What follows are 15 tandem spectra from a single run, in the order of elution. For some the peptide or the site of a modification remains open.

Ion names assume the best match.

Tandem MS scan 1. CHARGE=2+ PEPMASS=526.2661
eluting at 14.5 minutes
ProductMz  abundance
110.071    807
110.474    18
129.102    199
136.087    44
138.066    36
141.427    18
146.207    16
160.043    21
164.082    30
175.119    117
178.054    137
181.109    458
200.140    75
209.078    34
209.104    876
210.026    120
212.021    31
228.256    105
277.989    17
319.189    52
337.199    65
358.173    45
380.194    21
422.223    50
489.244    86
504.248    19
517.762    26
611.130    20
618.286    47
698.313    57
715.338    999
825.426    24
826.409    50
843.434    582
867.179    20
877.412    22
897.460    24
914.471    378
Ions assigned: no ion series assigned
ID: unidentified

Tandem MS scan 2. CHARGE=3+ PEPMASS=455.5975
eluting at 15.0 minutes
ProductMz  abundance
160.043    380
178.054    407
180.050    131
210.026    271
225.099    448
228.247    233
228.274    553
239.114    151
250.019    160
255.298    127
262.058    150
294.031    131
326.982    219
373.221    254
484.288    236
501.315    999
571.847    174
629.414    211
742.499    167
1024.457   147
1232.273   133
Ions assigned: 501.315 y4, 629.414 y5 +K, 742.499 y6 +L, 225.099 b2 +SH, 484.288 y4-NH3, 239.114 b5-H2O^2+
ID: SHGVNQLKPTRK
How sure: 90%
Intensity explained: 39%
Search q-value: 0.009
Protein: Ribosomal protein L15 (LOC112454030, A0A6J1PNR3)

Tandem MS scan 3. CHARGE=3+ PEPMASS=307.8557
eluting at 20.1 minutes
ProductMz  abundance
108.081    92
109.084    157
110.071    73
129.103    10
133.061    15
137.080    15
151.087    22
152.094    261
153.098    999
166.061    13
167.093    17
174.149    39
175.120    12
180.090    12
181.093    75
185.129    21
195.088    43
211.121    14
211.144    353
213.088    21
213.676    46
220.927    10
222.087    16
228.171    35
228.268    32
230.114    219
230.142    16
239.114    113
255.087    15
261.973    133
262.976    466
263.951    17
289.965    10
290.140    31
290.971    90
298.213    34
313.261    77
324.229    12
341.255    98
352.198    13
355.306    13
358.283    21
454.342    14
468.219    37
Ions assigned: no ion series assigned
ID: unidentified

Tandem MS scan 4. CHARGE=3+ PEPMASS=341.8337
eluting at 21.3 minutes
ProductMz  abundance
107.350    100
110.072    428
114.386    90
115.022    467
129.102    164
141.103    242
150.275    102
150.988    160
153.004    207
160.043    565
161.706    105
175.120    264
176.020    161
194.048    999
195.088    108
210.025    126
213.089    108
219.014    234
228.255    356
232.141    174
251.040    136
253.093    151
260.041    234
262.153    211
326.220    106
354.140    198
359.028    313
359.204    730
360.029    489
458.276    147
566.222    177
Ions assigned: 175.120 y1 +R, 262.153 y2 +S, 359.204 y3 +P, 458.276 y4 +V, 354.140 b3 +TDH, 566.222 b5 +PD, 110.072 immonium H
ID: TDHPDVPSR
How sure: 85%
Intensity explained: 27%
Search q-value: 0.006

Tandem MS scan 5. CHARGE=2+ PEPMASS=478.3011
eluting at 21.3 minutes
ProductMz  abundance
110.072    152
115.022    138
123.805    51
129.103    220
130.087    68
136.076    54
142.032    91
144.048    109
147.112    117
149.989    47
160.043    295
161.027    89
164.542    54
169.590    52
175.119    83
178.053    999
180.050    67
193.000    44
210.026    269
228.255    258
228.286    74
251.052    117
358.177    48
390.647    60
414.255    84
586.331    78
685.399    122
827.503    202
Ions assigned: no ion series assigned
ID: unknown

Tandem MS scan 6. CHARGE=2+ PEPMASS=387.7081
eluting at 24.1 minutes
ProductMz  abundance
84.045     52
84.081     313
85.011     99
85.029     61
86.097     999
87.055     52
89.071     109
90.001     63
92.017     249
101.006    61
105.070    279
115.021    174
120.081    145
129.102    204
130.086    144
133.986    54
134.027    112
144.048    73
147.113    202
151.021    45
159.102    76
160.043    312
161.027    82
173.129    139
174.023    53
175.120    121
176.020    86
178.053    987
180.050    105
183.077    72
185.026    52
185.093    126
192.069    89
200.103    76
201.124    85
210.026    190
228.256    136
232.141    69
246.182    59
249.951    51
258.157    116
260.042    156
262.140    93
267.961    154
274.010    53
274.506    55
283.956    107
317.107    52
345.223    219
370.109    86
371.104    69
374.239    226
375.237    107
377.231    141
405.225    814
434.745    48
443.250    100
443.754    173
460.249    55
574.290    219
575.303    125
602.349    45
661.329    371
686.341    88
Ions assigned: 175.120 y1 +R, 232.141 y2 +G, 345.223 y3 +I, 460.249 y4 +D, 574.290 y5 +N, 661.329 y6 +S, 201.124 b2 +LS, 173.129 a2, 317.107 internal-SND, 86.097 immonium L/I, 87.055 immonium N
ID: LSNDIGR
How sure: 95%
Intensity explained: 24%
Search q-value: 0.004

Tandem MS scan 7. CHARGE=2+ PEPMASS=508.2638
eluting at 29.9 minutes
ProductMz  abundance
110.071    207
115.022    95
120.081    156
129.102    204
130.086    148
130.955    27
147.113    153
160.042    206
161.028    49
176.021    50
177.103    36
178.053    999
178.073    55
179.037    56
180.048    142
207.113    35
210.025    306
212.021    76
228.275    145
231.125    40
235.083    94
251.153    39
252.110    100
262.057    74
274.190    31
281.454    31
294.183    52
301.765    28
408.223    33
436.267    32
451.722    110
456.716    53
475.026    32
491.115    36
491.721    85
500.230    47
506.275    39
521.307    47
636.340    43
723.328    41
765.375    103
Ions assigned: 147.113 y1 +K, 294.183 y2 +F, 408.223 y3 +N, 636.340 y5 +VE, 765.375 y6 +E, 251.153 b2 +HI, 129.102 y1-H2O, 130.086 y1-NH3, 231.125 b4-H2O^2+, 110.071 immonium H, 120.081 immonium F
ID: HIEVENFK
How sure: 85%
Intensity explained: 27%
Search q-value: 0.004

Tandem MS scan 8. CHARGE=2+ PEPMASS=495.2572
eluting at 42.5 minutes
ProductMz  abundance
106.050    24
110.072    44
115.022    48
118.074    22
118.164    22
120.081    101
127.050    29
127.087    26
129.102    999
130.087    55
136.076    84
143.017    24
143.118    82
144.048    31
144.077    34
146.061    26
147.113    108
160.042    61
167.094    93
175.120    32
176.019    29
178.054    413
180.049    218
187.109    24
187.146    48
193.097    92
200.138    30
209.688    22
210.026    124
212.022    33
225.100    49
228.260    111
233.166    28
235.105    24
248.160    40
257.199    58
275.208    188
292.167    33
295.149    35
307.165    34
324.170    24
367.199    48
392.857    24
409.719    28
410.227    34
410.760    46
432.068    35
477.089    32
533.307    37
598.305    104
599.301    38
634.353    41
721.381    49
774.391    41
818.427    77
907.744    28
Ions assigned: 147.113 y1 +K, 248.160 y2 +T, 533.307 y4 +WV, 634.353 y5 +T, 721.381 y6 +S, 818.427 y7 +P, 409.719 y7^2+, 129.102 y1-H2O, 130.087 y1-NH3, 144.077 a2
ID: NGPSTWVTK
How sure: 90%
Intensity explained: 34%
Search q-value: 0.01

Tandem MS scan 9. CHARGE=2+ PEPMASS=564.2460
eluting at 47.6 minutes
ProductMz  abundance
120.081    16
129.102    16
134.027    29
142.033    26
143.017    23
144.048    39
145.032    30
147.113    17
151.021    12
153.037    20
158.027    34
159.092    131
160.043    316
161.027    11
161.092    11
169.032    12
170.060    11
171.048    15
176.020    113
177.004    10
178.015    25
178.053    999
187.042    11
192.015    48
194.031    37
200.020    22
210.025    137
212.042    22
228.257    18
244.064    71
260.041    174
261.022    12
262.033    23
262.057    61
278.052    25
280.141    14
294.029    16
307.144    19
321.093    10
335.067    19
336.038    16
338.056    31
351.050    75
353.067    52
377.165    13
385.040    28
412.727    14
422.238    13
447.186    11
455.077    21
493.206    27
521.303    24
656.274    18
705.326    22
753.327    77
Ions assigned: 147.113 y1 +K, 307.144 y2 +C(cam), 493.206 y4 +GE, 656.274 y5 +Y, 753.327 y6 +P, 377.165 y6^2+, 129.102 y1-H2O, 161.092 a2, 159.092 immonium W
ID: TSWPYGEC(cam)K
How sure: 80%

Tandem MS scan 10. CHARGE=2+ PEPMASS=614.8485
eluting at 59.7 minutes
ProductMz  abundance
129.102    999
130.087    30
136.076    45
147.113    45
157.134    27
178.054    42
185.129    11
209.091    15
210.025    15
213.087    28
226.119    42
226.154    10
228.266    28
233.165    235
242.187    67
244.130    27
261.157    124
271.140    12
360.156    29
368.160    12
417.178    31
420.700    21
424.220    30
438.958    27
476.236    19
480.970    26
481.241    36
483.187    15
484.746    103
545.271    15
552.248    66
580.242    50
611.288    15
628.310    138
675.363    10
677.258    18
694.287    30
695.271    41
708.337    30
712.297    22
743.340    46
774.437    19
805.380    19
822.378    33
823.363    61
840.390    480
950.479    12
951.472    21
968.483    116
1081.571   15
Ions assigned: 147.113 y1 +K, 261.157 y2 +N, 675.363 y6, 774.437 y7 +V, 185.129 b2 +AL, 129.102 y1-H2O, 130.087 y1-NH3, 244.130 y2-NH3, 157.134 a2
ID: ALNGVVLATENK
How sure: 70%
Looks chimeric with: FLKPDFGYNK (2+, m/z 614.82): 424.220 y3, 481.241 y4, 628.310 y5, 743.340 y6, 840.390 y7, 968.483 y8, 1081.571 y9

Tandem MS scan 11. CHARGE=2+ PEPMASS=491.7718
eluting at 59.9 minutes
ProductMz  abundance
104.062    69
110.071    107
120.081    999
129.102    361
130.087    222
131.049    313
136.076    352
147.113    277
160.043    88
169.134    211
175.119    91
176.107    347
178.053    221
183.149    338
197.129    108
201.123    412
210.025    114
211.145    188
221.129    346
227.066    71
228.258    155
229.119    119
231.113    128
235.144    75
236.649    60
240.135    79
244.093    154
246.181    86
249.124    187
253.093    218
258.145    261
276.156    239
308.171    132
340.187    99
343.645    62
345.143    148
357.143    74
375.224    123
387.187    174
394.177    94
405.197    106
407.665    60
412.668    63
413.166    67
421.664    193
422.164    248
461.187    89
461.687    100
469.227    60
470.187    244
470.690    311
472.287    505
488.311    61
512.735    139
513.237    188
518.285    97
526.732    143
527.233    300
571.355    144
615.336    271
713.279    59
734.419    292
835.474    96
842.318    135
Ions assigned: 175.119 y1 +R, 472.287 y4 +PVT, 236.649 y4^2+, 571.355 y5 +V, 734.419 y6 +Y, 835.474 y7 +T, 249.124 b2 +FT, 231.113 b2-H2O, 394.177 b3-H2O, 221.129 a2, 120.081 immonium F, 136.076 immonium Y
ID: FTYVPVTR
How sure: 85%
Intensity explained: 28%
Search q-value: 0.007

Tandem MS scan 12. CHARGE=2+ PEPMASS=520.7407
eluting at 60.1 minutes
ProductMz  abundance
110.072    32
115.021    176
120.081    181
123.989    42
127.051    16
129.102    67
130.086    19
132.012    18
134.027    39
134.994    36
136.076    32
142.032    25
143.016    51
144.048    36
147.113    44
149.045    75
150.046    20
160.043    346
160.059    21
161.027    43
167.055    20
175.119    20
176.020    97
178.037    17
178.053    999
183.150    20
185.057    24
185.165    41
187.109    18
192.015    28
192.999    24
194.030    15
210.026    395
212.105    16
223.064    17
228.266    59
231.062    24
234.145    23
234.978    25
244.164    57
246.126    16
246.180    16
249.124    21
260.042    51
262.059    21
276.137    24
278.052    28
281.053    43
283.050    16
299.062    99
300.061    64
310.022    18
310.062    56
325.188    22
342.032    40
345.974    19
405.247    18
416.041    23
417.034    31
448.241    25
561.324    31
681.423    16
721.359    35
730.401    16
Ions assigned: no ion series assigned
ID: not identified

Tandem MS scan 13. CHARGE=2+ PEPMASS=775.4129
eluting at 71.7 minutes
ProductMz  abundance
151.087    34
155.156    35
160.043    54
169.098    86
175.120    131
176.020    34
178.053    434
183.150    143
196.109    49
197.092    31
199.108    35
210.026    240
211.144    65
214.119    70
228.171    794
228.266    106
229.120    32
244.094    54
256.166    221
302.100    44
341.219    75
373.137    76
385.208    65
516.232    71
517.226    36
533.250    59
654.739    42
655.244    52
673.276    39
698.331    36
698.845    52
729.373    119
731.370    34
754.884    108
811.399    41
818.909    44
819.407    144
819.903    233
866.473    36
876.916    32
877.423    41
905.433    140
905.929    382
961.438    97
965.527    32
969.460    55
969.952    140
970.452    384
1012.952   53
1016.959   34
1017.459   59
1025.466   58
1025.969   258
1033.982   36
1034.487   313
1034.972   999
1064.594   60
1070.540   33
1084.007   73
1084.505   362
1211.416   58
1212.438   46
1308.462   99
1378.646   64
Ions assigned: 341.219 y3 +PPK, 866.473 y8, 965.527 y9 +V, 1064.594 y10 +V, 244.094 b2 +NE, 373.137 b3 +E
ID: NEEIVVVAEPEPPK
How sure: 30%

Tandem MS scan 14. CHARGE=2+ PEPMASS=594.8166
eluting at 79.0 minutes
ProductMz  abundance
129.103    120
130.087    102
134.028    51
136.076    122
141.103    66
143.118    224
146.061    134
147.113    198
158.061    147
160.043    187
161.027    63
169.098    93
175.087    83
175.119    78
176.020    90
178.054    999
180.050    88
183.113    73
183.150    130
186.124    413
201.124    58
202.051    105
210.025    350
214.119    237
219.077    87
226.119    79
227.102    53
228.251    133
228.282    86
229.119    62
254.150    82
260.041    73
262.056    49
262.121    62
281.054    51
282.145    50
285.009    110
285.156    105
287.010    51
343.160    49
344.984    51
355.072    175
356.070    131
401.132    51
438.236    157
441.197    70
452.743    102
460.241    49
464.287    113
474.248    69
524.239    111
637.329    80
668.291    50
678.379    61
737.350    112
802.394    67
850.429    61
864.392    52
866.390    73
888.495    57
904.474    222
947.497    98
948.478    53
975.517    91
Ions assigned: 147.113 y1 +K, 464.287 y4 +LGF, 678.379 y6 +VD, 904.474 y8 +PE, 452.743 y8^2+, 975.517 y9 +A, 214.119 b2 +NV, 285.156 b3 +A, 129.103 y1-H2O, 130.087 y1-NH3, 186.124 a2, 441.197 internal-PEVD
ID: NVAPEVDLGFK
How sure: 75%

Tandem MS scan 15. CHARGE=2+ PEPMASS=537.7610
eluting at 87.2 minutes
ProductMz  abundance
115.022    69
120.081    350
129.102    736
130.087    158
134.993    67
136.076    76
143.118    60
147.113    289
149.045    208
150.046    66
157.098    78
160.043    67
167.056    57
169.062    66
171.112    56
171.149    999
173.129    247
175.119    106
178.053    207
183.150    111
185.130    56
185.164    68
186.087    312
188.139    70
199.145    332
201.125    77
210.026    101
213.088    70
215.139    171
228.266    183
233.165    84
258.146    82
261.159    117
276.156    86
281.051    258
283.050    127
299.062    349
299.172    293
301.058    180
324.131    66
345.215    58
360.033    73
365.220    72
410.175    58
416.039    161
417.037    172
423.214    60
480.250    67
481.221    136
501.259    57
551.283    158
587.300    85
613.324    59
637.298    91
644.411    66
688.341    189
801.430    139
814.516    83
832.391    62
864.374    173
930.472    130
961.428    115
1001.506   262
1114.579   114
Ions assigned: 147.113 y1 +K, 276.156 y2 +E, 832.391 y6, 961.428 y7 +E, 481.221 y7^2+, 129.102 y1-H2O, 130.087 y1-NH3, 258.146 y2-H2O, 215.139 a2, 120.081 immonium F
ID: IEDFFFEK
How sure: 70%

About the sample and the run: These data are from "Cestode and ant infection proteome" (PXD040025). The analysed material came from Temnothorax nylanderi. Haemolymph in ammonium bicarbonate, reduced (DTT), alkylated (iodoacetamide), LysC/trypsin digested, C18 StageTip; nanoLC 50 cm C18, 90 min gradient, Orbitrap Exploris 480 Top20 DDA with HCD. Digestion was done with trypsin. Fragmented by HCD.